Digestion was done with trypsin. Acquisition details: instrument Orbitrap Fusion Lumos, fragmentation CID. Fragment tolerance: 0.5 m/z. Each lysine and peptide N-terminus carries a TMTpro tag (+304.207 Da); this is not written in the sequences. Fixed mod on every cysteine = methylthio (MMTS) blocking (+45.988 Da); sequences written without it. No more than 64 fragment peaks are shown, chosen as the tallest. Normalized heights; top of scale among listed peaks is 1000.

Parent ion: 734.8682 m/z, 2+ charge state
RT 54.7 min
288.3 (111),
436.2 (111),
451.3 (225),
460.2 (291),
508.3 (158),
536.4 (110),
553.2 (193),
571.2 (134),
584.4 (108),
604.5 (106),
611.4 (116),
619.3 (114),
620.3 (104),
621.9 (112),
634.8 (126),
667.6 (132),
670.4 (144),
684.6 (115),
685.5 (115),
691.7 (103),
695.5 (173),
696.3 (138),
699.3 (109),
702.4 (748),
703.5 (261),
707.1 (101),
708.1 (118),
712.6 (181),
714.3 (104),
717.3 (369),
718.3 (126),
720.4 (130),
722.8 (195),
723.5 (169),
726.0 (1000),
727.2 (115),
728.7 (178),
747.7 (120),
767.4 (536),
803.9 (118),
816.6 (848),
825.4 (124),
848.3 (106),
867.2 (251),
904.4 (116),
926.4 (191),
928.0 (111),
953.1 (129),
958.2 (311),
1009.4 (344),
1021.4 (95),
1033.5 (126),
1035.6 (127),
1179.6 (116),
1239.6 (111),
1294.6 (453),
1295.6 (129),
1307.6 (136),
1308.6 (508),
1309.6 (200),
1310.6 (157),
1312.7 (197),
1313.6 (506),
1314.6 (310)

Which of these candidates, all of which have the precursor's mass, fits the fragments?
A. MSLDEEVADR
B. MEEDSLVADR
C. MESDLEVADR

C, that is, MESDLEVADR.

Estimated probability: 0.99
Annotation:
726.0 → p-H2O 2+
702.4 → y6
767.4 → b4
1294.6 → b9
1009.4 → b6
460.2 → y4
703.5 → y6 13C
1295.6 → b9 13C
1033.5 → y9
904.4 → y8
1179.6 → b8
436.2 → b1